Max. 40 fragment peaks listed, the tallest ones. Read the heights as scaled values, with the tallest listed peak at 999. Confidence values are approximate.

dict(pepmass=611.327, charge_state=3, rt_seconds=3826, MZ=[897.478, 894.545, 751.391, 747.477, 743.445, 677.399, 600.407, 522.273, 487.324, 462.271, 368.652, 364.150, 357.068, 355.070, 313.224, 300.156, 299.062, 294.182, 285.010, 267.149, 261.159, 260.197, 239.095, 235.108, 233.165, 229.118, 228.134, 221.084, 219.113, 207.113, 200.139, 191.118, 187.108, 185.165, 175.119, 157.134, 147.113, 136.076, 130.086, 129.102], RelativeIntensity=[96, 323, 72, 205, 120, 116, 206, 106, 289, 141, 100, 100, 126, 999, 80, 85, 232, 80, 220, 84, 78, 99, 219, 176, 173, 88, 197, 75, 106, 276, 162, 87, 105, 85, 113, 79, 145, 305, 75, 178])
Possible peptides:
1. YGGLSEM[Oxidation]AIFFIGGIIK | probable
PTMs: oxidation on M7 | Calculated monoisotopic mass: 1830.9590 Da | Intensity explained: 31% | Backbone bonds with an ion: 6 of 16 | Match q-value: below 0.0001 | Organism: Aliivibrio salmonicida | Precursor neutral mass: 1830.959 Da | Residues the ladder does not order: Y1-I9, G13-I15
Peak annotations: 129.102 [y1-H2O], 130.086 [y1-NH3], 136.076 [immonium Y], 147.113 [y1], 228.134 [GGL internal], 260.197 [y2], 487.324 [y5], 600.407 [y6], 747.477 [y7], 894.545 [y8]

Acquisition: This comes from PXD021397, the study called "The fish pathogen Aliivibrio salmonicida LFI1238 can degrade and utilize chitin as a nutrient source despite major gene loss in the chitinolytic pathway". The sample was taken from Aliivibrio salmonicida LFI1238. Sample details: strain: LFI1238; medium: minimal medium with 1% beta-chitin as sole carbon source; time: mid-exponential phase. Protease used: trypsin. Note that the data were acquired on Q Exactive with HCD fragmentation.